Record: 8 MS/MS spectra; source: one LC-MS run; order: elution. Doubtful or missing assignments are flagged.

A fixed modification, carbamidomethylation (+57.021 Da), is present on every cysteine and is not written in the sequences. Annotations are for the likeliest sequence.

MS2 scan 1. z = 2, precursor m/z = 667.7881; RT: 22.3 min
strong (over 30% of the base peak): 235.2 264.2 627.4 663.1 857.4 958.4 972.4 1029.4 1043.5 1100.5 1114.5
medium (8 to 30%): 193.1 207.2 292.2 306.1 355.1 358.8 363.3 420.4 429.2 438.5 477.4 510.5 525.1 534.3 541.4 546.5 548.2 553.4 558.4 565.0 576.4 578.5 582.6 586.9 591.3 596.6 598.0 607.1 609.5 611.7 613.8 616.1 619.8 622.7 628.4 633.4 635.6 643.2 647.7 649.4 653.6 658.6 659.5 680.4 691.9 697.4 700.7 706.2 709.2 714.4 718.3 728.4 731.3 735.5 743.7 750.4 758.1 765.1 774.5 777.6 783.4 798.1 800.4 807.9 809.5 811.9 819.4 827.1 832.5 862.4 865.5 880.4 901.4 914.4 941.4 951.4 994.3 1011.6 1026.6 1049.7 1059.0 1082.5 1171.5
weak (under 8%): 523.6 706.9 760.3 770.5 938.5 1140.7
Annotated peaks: nothing assigned
Ranked matches: not identified

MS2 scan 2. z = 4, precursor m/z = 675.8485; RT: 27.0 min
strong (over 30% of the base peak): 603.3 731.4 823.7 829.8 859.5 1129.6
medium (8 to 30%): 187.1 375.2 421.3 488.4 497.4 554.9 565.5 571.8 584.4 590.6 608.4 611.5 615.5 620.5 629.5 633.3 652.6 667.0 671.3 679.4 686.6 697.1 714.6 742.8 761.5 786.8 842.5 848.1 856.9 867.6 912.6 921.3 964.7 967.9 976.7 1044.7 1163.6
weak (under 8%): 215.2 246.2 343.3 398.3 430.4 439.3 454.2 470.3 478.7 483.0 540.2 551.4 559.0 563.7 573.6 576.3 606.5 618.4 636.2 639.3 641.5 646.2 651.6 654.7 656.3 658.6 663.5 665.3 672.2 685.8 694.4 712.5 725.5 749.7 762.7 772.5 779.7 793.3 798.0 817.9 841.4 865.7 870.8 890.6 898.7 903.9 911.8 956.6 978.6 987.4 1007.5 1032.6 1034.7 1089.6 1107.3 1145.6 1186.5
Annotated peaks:
246.2,y2
375.2,y3
421.3,b7(2+)
470.3,y4-18
488.4,y4
571.8,b16(3+)
584.4,b5
603.3,y5
629.5,b11(2+)
665.3,y12(2+)
671.3,precursor-18(4+)
694.4,b6-18
712.5,b6
731.4,y6
842.5,y7-17 or b23(3+)
848.1,b16-18(2+)
856.9,b16(2+)
859.5,y7
921.3,b17(2+)
956.6,b8
987.4,y8
Ranked matches:
* RVNITKEDSTIINGNGQQQDIEAR via the M+1 peak [98%]

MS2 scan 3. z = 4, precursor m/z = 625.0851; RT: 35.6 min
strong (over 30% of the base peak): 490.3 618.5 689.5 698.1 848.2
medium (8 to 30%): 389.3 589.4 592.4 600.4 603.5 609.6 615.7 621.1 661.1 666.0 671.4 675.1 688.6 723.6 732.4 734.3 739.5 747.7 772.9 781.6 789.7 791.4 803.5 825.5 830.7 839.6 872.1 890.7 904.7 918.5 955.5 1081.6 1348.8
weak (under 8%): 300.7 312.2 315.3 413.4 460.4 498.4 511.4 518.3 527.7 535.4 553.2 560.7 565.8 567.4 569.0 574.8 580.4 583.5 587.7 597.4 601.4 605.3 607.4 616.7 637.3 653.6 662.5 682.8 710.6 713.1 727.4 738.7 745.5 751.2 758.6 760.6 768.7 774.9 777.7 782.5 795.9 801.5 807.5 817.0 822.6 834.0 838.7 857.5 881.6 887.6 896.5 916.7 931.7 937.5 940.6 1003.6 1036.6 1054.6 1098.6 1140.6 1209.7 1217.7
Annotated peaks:
389.3,y3
460.4,b4
490.3,y4
589.4,b5
600.4,y5-18
618.5,y5
662.5,b11(2+)
671.4,b6-17 or y6-18
689.5,y6
698.1,b12(2+)
747.7,b13(2+)
791.4,b14(2+)
803.5,b7
848.2,b15(2+)
904.7,b16(2+)
916.7,y8
918.5,b8
1003.6,y9
1054.6,b19(2+)
1081.6,b9
1209.7,b10
Ranked matches:
* KAFLEVDDYKNAVSNLAQTTLR via the M+1 peak [99%]

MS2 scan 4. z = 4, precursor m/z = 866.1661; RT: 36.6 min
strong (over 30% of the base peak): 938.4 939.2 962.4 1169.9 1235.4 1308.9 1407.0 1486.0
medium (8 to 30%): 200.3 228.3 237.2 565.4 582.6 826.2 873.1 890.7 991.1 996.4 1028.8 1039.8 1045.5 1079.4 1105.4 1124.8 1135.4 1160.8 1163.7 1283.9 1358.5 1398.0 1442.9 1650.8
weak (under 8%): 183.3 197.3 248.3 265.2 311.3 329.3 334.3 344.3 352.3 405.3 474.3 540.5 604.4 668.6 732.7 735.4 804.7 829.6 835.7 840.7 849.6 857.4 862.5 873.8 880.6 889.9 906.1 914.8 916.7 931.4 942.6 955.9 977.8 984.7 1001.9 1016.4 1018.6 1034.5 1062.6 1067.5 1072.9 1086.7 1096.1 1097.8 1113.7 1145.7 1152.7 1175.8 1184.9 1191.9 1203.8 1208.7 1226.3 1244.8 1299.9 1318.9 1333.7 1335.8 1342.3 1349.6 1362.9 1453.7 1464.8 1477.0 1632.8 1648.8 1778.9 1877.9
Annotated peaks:
200.3,a2
228.3,b2
248.3,y2
311.3,b3-18
329.3,b3
474.3,b4-18
565.4,y5
582.6,y10(2+)
668.6,y12(2+)
826.2,y15(2+)
829.6,b8-17
873.1,y23(3+)
938.4,y25(3+)
939.2,y17(2+)
996.4,y18(2+)
1034.5,y9
1039.8,y19(2+)
1045.5,y28(3+)
1105.4,y20(2+)
1124.8,b10
1145.7,y10-18
1160.8,y21-18(2+)
1163.7,y10
1169.9,y21(2+)
1235.4,y22(2+)
1283.9,b23-18(2+)
1308.9,y23(2+)
1335.8,y12
1342.3,b24(2+)
1358.5,y24(2+)
1398.0,y25-18(2+)
1407.0,y25(2+)
1453.7,b13-18
1464.8,y13
1486.0,y27(2+)
1650.8,y15
1778.9,y16
1877.9,y17
Ranked matches:
* NITYSAPVFMEMSIVKGEEGDQ(+0.98)RVVDSTETK [98%]

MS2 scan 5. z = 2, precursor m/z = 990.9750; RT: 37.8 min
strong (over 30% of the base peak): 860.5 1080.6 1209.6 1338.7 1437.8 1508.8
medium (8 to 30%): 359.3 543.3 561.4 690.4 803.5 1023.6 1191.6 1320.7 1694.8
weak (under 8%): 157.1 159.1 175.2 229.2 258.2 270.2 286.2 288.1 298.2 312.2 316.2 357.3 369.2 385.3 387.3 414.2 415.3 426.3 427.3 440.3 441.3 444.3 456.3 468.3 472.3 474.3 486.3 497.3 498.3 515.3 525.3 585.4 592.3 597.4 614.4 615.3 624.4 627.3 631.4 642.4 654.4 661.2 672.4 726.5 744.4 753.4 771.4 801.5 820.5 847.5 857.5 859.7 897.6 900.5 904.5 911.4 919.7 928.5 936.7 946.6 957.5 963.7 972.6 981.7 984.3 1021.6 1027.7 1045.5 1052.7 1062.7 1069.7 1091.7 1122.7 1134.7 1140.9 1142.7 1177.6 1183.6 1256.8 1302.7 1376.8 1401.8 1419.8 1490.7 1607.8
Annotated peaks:
159.1,immonium W
175.2,y1
229.2,y2-17
258.2,a3
286.2,b3
359.3,y3
444.3,a4
456.3,y4-18
472.3,b4
474.3,y4
515.3,a5
525.3,b5-18
543.3,b5
561.4,y5
614.4,a6
624.4,b6-18
642.4,b6
672.4,y6-18
690.4,y6
753.4,b7-18
771.4,b7
803.5,y7
860.5,y8
900.5,b8
957.5,b9
1023.6,y9
1062.7,y10-18
1080.6,y10
1177.6,b11
1191.6,y11-18
1209.6,y11
1320.7,y12-18
1338.7,y12
1401.8,b13-18
1437.8,y13
1490.7,y14-18
1508.8,y14
1694.8,y15
Ranked matches:
* GVEWAVEEGYGIESDLAR via the M+1 peak [99%]

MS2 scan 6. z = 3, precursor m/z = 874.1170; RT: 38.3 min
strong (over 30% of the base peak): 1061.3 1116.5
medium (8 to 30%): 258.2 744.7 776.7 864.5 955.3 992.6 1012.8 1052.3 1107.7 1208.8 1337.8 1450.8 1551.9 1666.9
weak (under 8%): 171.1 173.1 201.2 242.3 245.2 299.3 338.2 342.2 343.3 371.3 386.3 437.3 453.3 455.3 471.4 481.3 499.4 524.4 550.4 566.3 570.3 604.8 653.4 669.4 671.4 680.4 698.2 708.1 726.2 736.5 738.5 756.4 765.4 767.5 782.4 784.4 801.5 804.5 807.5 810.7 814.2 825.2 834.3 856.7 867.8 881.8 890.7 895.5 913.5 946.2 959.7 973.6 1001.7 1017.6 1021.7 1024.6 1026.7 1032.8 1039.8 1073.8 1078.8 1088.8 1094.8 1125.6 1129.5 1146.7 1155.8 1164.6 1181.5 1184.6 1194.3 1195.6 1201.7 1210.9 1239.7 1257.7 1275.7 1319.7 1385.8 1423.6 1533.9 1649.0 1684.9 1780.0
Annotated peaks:
173.1,a2
201.2,b2
258.2,b3
338.2,y2
343.3,a4
371.3,b4
437.3,y3
550.4,y4
736.5,y5
744.7,y19-18(3+) or y19-17(3+)
776.7,y13(2+)
807.5,y6
825.2,y14-18(2+)
834.3,y14(2+)
864.5,y7
890.7,y15(2+)
946.2,y16-18(2+)
955.3,y16(2+)
992.6,y8
1012.8,y17(2+)
1052.3,y18-18(2+)
1061.3,y18(2+)
1107.7,y9
1116.5,y19-18(2+) or y19-17(2+)
1208.8,y10
1319.7,y11-18
1337.8,y11
1450.8,y12
1551.9,y13
1666.9,y14
1780.0,y15
Ranked matches:
* SLGIQPDELDTLETDKGAWLVYR via the M+1 peak [99%]

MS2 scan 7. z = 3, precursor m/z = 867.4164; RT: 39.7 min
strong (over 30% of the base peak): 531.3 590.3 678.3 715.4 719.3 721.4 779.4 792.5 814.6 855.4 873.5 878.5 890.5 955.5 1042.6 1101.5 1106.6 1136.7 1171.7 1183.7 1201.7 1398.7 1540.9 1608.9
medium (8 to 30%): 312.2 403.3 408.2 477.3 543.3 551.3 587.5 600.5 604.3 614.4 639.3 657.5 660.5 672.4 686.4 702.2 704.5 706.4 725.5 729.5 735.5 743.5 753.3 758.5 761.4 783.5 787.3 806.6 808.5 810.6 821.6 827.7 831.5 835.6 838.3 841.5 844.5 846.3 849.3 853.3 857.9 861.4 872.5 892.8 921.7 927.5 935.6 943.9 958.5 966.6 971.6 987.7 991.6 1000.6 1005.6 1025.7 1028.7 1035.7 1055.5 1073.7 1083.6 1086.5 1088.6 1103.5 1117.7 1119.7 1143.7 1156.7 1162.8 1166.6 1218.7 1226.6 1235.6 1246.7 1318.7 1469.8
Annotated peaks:
403.3,y4
531.3,y6
551.3,b6-18
678.3,y7
743.5,b8
761.4,y8-18
779.4,y8
855.4,y16(2+)
872.5,b9-18
873.5,b9-17
878.5,y9
890.5,b9
991.6,y10
1088.6,y11-18
1106.6,y11
1183.7,b12-18
1201.7,b12
1235.6,y12
1398.7,y13
1608.9,b15
Ranked matches:
* GLGLNNSSFPDVYEDIVTM(+15.99)GANAAK via the M+1 peak [99%]

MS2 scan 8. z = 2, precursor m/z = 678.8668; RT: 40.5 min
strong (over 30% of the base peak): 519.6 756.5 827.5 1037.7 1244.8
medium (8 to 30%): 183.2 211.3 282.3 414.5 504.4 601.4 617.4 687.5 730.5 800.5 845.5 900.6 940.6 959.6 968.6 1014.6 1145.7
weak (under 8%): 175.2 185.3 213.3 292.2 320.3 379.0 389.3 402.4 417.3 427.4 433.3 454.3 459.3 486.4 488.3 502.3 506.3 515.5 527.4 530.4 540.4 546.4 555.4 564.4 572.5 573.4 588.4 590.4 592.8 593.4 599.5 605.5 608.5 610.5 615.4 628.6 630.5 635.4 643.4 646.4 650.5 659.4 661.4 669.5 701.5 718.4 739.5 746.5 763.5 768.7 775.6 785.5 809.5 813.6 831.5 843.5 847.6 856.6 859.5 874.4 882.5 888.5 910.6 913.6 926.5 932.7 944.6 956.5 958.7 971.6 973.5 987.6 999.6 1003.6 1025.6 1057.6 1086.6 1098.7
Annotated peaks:
175.2,y1
292.2,a3
320.3,b3
389.3,a4
414.5,y9(2+)
417.3,b4
433.3,y5
502.3,a5
519.6,y11(2+)
530.4,b5
546.4,y6
573.4,a6
601.4,b6
659.4,y7
739.5,y8-17
756.5,y8
809.5,y9-18
827.5,y9
940.6,y10
1037.7,y11
Ranked matches:
* N(+0.98)GFPIAPLLGGGSR [95%]

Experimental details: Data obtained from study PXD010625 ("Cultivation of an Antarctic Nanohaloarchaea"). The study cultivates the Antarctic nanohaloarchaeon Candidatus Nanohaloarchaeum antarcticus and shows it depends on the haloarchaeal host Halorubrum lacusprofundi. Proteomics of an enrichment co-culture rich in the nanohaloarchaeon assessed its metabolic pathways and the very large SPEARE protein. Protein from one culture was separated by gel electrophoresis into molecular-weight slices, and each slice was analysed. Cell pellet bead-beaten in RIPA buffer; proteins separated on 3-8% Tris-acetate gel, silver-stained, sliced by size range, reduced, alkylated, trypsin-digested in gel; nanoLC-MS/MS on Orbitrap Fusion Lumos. The sample: run type: fraction series; organism: Candidatus Nanohaloarchaeum antarcticus with Halorubrum lacusprofundi (enrichment co-culture); material: cells (whole cell protein extract); extract: SDS-PAGE gel slice, in-gel trypsin digest; fraction: gel slice 52-95 kDa. The proteins underwent trypsin digestion. The peptides were measured on Orbitrap Fusion Lumos. Fragment masses are of low resolution, good to about 0.5 m/z.